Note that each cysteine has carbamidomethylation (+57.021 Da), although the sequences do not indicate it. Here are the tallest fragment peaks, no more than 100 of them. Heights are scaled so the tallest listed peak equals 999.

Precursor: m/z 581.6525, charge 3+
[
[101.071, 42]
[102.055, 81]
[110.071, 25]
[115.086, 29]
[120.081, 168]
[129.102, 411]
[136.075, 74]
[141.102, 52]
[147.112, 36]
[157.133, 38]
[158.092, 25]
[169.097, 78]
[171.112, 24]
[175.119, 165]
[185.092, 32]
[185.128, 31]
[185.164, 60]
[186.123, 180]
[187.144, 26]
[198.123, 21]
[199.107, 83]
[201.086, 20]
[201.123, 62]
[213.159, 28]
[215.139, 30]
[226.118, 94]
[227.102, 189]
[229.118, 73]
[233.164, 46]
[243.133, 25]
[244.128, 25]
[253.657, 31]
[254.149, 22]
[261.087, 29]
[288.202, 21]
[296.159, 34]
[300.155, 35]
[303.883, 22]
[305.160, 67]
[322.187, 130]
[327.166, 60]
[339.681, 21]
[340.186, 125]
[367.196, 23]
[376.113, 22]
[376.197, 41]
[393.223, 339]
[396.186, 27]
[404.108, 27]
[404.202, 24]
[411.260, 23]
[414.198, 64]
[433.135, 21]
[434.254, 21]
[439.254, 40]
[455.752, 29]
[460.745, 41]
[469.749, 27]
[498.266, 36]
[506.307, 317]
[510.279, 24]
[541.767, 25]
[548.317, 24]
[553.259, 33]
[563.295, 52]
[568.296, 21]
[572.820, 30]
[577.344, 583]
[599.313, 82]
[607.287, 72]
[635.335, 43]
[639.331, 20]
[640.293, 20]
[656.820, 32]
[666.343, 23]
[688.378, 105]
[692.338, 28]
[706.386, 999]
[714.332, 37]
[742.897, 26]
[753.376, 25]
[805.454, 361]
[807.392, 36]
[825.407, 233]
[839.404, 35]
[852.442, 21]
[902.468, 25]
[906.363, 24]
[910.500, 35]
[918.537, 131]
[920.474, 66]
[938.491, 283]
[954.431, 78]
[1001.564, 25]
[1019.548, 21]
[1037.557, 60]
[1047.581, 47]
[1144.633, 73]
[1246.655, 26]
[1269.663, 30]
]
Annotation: 101.071: immonium Q, 102.055: immonium E, 120.081: immonium F, 157.133: int AL-CO, 158.092: y1-NH3, 169.097: b2-NH3, 171.112: int TP-CO, 175.119: y1, 185.092: int SP, 185.128: int AL, 185.164: int LV-CO, 186.123: b2, 198.123: int PQ-CO, 199.107: int TP, 201.086: int EA, 201.123: int VE-CO, 213.159: int LV, 215.139: int EL-CO, 226.118: int PQ, 227.102: int PE, 229.118: int VE, 243.133: int EL, 253.657: y4^2, 300.155: int VEA, 305.160: y2-NH3, 322.187: y2, 327.166: int PQT, 339.681: b7-H2O^2, 340.186: int PEL, 376.197: y3-NH3, 393.223: y3, 404.202: b8-H2O^2, 414.198: int SPQT, 439.254: int PELV, 460.745: b9-H2O^2, 469.749: b9^2, 498.266: b5, 506.307: y4, 510.279: b10-H2O^2, 553.259: int PQTPE, 568.296: int PELVE, 572.820: y10^2, 577.344: y5, 599.313: b6, 639.331: int PELVEA, 666.343: int PQTPEL, 688.378: y6-H2O, 706.386: y6, 805.454: y7, 807.392: b8-H2O, 825.407: b8, 910.500: a9, 918.537: y8, 920.474: b9-H2O, 938.491: b9, 1019.548: b10-H2O, 1037.557: b10, 1047.581: y9, 1144.633: y10
Match: GKSPQTPELVEALAFR
P(correct): 0.99
Chemical formula: C78H127N21O24; Monoisotopic mass: 1741.9363 Da; Share of listed intensity explained: 79%; Backbone bonds with an ion: 12 of 15

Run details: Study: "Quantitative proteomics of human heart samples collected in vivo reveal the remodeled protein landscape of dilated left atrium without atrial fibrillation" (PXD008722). Taxon: Homo sapiens. The sample: material: right atrium biopsy; clinical group: mitral valve regurgitation; fraction: 12. Digestion of the proteins employed trypsin. Instrument: Q Exactive (fragmentation by HCD).